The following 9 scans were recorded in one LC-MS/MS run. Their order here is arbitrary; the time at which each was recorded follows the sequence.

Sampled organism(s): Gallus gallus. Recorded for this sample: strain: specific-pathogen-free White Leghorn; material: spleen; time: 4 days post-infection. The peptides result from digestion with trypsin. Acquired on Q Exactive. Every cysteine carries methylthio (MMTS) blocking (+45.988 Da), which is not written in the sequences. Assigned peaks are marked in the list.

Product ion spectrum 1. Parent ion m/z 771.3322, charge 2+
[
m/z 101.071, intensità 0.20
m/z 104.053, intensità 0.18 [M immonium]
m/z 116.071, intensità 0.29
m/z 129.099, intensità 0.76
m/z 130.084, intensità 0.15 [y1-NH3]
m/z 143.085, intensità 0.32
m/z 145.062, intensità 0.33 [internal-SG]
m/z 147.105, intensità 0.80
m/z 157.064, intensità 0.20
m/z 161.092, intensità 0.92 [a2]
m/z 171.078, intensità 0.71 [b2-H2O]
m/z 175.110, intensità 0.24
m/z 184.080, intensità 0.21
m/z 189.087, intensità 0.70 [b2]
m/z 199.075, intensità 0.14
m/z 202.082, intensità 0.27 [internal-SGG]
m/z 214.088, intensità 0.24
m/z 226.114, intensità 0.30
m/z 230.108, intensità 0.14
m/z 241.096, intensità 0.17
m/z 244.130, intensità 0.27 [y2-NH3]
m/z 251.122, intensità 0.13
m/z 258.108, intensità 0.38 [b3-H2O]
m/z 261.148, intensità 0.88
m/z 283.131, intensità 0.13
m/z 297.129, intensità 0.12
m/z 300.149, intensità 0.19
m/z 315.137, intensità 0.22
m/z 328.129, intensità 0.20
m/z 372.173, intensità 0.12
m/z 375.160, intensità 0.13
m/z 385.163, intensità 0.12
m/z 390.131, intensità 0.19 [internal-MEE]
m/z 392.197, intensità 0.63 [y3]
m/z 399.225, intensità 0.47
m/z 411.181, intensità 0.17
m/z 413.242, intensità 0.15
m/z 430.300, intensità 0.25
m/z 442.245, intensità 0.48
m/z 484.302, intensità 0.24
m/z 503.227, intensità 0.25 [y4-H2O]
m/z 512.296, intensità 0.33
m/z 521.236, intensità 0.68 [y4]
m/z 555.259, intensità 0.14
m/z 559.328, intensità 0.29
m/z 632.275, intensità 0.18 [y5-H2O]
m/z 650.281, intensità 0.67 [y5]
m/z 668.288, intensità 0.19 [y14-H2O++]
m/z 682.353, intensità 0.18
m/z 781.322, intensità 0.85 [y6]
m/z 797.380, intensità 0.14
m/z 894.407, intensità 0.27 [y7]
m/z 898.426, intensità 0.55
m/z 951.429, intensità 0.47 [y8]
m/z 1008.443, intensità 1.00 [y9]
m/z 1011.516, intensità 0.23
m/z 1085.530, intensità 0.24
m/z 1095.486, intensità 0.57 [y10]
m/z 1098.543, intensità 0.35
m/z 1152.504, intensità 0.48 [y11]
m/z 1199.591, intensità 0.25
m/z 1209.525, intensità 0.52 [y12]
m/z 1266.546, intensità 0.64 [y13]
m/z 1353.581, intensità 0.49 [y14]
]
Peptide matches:
1. TSSGGGSGGLMEEMNK | near certain, 99%
RT (min): 57.9

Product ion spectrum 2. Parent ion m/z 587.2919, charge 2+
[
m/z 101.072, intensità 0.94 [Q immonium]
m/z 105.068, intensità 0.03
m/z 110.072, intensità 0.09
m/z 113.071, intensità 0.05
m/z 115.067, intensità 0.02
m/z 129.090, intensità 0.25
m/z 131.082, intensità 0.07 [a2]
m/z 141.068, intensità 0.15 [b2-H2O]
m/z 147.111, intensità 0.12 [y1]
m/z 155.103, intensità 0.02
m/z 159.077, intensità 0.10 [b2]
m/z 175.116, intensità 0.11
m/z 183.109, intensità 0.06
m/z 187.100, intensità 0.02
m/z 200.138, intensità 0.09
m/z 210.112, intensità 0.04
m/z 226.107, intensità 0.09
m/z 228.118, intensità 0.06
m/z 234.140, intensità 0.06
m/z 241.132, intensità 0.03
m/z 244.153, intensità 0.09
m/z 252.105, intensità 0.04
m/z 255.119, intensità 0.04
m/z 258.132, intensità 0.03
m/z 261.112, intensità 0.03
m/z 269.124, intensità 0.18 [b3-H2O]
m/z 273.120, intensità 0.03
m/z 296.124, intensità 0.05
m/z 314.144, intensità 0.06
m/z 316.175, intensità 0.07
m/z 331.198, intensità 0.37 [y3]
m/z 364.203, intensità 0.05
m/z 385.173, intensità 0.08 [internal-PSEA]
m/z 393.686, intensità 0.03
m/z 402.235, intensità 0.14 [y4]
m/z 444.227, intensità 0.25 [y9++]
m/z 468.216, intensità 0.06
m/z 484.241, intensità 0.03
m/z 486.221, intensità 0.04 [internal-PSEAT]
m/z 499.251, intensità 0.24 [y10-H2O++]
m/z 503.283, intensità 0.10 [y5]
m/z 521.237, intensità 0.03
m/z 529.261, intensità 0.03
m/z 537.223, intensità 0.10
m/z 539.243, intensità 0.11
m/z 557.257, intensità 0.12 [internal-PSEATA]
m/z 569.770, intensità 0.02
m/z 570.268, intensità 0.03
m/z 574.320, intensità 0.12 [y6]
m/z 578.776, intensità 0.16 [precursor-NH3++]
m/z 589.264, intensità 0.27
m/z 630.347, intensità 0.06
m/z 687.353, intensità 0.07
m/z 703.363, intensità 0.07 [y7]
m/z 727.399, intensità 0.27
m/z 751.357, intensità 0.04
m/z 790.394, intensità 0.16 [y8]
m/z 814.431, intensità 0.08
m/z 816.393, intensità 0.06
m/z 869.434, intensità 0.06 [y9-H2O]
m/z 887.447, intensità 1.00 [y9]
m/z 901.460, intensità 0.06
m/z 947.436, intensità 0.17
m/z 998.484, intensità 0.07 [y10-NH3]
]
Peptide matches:
1. ASQPSEATAPSK | near certain, 99%
RT (min): 19.0

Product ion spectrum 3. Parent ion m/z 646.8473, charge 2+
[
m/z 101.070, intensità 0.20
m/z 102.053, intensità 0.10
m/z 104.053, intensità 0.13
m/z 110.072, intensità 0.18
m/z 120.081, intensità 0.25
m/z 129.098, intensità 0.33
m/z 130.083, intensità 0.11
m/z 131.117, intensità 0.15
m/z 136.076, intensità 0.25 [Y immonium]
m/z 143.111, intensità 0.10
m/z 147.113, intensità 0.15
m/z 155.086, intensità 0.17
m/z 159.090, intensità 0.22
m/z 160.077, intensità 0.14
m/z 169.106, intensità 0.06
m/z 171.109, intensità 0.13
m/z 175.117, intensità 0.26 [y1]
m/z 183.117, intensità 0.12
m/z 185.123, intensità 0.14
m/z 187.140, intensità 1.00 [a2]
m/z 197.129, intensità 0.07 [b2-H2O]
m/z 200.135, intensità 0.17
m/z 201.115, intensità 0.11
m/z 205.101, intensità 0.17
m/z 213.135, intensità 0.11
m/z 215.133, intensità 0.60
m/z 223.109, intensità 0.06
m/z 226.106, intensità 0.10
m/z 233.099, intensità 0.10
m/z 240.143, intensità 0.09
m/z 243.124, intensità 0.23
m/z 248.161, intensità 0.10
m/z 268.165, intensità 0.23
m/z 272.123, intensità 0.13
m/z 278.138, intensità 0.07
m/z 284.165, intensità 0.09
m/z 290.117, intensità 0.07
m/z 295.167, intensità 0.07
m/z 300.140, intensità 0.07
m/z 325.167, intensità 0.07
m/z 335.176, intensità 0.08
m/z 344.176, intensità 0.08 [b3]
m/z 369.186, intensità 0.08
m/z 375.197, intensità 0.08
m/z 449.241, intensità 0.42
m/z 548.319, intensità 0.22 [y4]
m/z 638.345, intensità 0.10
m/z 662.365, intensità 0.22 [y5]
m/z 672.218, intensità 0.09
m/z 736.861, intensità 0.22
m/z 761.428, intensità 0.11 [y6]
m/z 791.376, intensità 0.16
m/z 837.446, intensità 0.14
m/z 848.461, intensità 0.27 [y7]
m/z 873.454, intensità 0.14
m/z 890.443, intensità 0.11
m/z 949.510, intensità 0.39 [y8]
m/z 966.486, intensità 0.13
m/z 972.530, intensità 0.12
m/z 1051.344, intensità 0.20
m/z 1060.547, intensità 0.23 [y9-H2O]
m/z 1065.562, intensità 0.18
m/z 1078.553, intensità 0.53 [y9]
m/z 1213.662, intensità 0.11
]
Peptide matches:
1. TLETSVNPYLR | near certain, 99%
RT (min): 77.4

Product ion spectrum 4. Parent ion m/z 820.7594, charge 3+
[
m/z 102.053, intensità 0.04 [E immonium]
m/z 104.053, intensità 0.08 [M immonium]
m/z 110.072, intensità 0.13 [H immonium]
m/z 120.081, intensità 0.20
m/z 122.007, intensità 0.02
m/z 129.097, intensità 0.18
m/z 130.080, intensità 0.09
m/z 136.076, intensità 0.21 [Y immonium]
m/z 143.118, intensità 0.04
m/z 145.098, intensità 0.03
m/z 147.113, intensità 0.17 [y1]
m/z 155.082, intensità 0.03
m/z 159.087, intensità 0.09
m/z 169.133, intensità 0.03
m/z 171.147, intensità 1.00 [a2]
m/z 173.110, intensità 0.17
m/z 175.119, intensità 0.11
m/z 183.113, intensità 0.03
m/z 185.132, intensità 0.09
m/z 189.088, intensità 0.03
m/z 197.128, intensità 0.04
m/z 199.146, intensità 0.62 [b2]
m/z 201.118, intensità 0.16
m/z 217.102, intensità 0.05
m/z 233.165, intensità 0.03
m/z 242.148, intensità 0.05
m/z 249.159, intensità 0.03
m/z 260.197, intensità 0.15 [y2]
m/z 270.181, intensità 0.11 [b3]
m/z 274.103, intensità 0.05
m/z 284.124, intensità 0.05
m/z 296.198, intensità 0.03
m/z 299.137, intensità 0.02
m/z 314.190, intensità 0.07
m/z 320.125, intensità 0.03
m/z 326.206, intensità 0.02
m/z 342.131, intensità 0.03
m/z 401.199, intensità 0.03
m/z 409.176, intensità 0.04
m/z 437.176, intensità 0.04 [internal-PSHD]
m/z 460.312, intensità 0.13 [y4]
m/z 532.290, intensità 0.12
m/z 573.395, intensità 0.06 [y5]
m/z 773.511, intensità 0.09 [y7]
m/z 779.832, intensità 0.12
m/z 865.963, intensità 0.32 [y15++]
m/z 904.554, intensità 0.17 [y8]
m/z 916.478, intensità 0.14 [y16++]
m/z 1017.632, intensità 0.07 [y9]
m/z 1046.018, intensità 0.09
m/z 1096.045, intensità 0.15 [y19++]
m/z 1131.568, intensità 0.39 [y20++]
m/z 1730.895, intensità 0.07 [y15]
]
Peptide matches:
1. VVATEETPSHDNYIMSILTVIK | near certain, 99%
RT (min): 152.0

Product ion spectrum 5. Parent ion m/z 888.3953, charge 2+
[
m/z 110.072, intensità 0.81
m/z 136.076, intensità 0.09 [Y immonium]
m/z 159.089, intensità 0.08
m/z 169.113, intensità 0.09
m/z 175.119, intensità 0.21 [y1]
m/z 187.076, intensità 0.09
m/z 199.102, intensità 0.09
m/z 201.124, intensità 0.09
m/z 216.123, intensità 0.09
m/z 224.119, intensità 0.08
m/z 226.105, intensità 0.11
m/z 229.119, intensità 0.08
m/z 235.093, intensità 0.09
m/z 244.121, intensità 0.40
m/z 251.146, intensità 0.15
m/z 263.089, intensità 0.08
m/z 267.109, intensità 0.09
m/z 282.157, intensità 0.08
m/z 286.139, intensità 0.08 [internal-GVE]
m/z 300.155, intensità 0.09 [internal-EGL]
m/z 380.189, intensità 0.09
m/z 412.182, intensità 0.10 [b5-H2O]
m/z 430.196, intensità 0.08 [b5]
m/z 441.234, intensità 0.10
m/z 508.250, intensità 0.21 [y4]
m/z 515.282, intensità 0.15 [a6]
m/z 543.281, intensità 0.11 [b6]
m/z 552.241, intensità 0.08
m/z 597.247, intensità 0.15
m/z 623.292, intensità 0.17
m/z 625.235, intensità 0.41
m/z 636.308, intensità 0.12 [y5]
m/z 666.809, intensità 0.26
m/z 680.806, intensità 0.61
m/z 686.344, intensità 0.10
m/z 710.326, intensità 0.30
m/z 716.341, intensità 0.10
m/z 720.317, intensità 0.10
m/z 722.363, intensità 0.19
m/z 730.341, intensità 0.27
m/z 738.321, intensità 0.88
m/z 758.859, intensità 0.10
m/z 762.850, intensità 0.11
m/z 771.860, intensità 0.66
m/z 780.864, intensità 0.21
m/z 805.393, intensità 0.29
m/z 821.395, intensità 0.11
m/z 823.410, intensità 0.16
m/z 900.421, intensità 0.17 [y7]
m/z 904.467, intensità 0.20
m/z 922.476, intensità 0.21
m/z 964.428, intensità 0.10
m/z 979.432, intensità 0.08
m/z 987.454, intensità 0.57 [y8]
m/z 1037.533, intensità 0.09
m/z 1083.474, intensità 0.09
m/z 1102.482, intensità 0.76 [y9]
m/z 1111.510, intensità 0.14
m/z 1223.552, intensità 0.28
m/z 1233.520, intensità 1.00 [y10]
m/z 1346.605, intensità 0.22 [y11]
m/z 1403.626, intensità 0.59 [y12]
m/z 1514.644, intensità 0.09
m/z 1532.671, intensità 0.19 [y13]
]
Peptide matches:
1. SGVEGLMDSYTQGFER | near certain, 99%
RT (min): 117.1

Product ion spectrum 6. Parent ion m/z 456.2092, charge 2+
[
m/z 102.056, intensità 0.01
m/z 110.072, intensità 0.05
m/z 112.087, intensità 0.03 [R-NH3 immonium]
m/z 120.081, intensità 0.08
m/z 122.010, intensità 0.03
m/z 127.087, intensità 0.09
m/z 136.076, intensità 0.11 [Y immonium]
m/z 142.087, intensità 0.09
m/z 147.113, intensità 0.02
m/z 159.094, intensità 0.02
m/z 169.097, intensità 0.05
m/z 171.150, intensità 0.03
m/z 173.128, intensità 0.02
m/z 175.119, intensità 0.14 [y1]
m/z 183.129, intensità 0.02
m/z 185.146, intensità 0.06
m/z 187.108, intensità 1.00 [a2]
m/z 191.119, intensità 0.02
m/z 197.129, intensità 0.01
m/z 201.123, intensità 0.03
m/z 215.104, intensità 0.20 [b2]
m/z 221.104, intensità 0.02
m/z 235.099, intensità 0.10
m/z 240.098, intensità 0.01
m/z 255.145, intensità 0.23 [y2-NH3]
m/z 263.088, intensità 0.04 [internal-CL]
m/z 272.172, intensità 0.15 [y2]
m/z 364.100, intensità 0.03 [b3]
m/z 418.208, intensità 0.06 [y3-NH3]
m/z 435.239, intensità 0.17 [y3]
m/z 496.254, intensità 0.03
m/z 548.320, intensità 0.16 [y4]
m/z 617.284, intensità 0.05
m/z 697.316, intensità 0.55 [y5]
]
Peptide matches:
1. DVCLYPR | near certain, 99%
RT (min): 74.4

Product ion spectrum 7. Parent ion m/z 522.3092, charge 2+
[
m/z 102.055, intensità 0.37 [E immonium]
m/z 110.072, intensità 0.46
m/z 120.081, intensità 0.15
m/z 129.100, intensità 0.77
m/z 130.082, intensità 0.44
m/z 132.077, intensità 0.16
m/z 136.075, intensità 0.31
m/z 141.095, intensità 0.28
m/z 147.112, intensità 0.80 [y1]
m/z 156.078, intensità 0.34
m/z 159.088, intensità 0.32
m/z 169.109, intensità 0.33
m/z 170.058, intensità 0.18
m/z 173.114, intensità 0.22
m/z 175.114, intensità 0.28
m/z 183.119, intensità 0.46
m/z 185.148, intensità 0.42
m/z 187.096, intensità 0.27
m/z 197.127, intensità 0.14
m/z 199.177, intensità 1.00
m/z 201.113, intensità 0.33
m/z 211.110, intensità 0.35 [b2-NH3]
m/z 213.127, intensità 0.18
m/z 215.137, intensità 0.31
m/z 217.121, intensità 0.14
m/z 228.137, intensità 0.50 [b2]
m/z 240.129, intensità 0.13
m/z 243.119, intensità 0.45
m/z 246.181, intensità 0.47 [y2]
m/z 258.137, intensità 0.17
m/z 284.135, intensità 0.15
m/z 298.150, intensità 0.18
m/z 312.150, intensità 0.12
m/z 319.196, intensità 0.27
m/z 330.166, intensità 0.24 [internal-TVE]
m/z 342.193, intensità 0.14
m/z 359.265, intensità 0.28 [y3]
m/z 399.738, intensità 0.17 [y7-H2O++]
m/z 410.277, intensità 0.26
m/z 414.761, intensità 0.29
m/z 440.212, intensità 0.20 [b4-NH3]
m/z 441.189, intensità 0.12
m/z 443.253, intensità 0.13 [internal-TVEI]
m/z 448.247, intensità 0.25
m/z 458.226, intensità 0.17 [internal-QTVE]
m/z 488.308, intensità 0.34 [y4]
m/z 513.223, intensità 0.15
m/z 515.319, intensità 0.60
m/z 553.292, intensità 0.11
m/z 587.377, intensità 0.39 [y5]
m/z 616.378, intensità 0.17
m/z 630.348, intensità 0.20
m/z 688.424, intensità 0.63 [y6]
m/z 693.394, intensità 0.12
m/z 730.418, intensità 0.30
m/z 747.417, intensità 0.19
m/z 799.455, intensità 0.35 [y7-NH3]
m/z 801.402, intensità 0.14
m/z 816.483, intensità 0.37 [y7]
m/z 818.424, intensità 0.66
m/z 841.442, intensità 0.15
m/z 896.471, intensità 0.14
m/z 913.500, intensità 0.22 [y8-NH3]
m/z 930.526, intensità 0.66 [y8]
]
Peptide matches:
1. INQTVEIVK | near certain, 99%
RT (min): 49.6

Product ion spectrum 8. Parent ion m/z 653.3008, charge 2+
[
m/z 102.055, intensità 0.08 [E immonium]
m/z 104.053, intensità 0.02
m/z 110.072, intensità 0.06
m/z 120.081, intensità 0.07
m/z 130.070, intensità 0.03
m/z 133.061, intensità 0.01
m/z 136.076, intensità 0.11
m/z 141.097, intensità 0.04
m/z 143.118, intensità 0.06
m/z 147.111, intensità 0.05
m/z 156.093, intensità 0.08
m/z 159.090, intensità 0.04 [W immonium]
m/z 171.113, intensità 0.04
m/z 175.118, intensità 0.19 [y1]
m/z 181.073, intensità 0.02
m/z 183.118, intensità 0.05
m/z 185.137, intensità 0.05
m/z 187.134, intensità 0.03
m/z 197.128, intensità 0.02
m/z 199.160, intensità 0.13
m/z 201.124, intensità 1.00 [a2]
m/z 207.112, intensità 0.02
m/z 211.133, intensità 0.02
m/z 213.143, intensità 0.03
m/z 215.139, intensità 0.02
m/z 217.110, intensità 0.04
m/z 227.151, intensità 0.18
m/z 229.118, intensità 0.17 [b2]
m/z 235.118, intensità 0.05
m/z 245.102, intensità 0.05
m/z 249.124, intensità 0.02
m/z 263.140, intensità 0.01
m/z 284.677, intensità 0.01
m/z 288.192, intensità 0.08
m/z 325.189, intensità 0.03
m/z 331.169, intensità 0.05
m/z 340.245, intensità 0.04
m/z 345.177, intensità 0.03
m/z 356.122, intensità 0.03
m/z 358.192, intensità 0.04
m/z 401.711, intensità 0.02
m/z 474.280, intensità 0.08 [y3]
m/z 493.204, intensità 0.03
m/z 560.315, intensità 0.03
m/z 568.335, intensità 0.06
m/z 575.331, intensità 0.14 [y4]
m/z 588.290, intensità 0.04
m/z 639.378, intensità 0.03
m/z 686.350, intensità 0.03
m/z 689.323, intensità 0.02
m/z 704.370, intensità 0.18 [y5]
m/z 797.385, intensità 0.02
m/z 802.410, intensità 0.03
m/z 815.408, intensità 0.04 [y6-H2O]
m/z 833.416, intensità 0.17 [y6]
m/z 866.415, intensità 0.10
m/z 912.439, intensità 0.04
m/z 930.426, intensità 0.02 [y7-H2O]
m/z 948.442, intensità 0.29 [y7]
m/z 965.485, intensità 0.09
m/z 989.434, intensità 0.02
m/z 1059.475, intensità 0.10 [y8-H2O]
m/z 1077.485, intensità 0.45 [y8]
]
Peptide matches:
1. DIEDEETWIR | near certain, 99%
RT (min): 93.0

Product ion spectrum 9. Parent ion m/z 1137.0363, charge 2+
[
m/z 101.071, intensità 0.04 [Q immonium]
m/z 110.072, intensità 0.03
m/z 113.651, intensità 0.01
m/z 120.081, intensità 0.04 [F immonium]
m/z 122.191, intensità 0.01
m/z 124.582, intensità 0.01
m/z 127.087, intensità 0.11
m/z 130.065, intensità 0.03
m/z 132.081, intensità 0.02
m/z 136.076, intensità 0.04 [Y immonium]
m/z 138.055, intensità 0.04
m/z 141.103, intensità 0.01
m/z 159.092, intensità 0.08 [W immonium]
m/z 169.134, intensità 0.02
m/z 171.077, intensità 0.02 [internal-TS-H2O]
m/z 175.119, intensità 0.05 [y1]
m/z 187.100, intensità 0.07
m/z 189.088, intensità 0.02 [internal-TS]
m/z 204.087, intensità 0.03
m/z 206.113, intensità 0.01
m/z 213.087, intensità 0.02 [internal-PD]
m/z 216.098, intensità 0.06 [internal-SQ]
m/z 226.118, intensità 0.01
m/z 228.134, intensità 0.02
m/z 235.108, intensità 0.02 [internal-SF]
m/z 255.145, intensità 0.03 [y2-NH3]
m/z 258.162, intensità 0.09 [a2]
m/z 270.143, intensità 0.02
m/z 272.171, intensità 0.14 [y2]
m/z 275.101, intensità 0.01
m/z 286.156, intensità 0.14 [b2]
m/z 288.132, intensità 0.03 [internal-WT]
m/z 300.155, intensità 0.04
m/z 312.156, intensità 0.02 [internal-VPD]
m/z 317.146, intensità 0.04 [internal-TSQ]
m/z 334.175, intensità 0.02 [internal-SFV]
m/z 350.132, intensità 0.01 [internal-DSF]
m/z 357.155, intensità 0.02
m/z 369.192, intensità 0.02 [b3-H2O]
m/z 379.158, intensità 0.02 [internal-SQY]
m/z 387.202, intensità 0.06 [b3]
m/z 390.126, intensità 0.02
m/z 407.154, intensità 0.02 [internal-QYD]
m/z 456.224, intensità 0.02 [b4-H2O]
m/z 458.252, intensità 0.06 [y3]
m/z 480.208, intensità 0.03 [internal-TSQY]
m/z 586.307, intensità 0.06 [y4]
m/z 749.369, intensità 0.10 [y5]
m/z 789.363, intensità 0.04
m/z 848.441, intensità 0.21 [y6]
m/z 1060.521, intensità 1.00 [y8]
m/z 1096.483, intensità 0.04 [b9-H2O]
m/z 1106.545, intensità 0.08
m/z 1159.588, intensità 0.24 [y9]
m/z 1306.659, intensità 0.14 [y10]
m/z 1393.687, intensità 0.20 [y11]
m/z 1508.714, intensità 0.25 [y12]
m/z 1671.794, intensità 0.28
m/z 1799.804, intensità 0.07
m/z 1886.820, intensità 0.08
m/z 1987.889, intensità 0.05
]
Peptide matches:
1. VWTSQYDSFVPDVYQWPR | near certain, 99%
RT (min): 144.8